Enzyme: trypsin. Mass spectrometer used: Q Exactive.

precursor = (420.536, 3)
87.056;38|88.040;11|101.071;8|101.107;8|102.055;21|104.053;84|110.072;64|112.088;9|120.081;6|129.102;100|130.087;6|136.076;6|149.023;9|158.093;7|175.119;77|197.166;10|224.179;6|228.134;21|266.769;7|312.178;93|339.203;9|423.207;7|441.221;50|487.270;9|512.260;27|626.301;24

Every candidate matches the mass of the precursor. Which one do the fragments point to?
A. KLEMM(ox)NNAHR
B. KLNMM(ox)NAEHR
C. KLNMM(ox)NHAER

It's B: KLNMM(ox)NAEHR. How many b and y ions does each candidate match? 2 for A, 6 for B and 4 for C.

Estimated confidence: 0.85
Not ruled out: KLNM(ox)MNAEHR (prob. 0.15)
Peak identities (top candidate): y1 175.119; y2 312.178; y3 441.221; y4 512.260; y5 626.301; b4 487.270; y1-NH3 158.093; y3-H2O 423.207; b2-H2O 224.179; b3-NH3 339.203; a1 101.107; int LN 228.134; N immonium 87.056; E immonium 102.055; M immonium 104.053; H immonium 110.072; R-NH3 immonium 112.088